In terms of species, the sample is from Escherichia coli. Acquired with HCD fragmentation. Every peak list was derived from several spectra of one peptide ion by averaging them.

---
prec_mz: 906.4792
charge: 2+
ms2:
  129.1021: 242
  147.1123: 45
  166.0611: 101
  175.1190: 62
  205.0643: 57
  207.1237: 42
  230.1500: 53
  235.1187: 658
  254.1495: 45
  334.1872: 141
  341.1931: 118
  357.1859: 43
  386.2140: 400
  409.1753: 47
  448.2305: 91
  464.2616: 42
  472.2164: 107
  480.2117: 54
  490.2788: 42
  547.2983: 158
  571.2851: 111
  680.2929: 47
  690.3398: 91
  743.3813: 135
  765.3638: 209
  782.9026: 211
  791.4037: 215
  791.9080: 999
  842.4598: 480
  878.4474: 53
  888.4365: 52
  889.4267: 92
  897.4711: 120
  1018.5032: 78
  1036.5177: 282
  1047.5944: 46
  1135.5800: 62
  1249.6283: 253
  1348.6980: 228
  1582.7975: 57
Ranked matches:
1) TKPHVNVGTIGHVD(ox)HGK (99%)
Modified residues: oxidation on D14
Identified fragments:
791.9080	y15 2+
235.1187	int(PH)
1036.5177	y10
1249.6283	y12
129.1021	y1-H2O
1348.6980	y13
782.9026	y15-H2O 2+
765.3638	y7
547.2983	int(PHVNV)
334.1872	int(PHV)
743.3813	y14 2+
897.4711	p-H2O 2+
341.1931	y3
571.2851	y5
472.2164	y4
448.2305	int(PHVN)
1018.5032	y10-H2O
1135.5800	y11
1582.7975	y15
230.1500	b2
878.4474	y8
1047.5944	b10
147.1123	y1
207.1237	int(PH-CO)
464.2616	b4